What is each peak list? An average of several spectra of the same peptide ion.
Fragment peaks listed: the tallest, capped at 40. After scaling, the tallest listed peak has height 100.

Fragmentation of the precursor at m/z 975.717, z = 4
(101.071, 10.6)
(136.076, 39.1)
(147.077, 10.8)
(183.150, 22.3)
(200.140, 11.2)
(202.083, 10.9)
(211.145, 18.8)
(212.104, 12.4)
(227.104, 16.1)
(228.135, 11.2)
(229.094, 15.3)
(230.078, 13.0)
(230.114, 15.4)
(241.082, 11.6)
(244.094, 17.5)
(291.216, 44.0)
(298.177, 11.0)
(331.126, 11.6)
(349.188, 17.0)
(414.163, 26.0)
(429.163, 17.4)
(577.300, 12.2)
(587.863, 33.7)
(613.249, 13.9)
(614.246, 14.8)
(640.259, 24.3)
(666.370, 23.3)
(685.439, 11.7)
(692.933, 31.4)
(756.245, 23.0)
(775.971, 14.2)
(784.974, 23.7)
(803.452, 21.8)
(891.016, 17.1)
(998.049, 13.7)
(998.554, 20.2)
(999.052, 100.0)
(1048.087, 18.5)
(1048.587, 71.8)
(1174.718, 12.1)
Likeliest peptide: (itraq4)-K(itraq4)SPSDVK(itraq4)PLPSPDTDVPLS(ph)SVEIENPETS(ph)DQ (prob. 35%) / (itraq4)-K(itraq4)SPSDVK(itraq4)PLPSPDTDVPLSS(ph)VEIENPETS(ph)DQ (prob. 35%) / (itraq4)-K(itraq4)SPSDVK(itraq4)PLPSPDTDVPLS(ph)SVEIENPET(ph)SDQ (prob. 5%) / (itraq4)-K(itraq4)SPSDVK(itraq4)PLPSPDTDVPLSS(ph)VEIENPET(ph)SDQ (prob. 5%) / something unlisted (prob. 20%)
The doubt is over which residue is modified.
Ion assignments (best match): 147.08 is y1; 756.25 is y6; 803.45 is b5; 1174.72 is b7; 587.86 is b7++; 692.93 is b9++; 784.97 is b11++; 891.02 is b13++; 999.05 is b15++; 666.37 is b15+++; 1048.59 is b16++; 244.09 is y2-H2O; 331.13 is y3-H3PO4; 775.97 is b11-H2O++; 183.15 is internal-PL-CO; 211.15 is internal-PL; 212.10 is internal-NP; 227.10 is internal-PE; 298.18 is internal-LPS; 429.16 is internal-PDTD; 613.25 is internal-PSPDTD; 101.07 is imm. Q

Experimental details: Derived from Plasmodium falciparum. Fragmentation was done with HCD.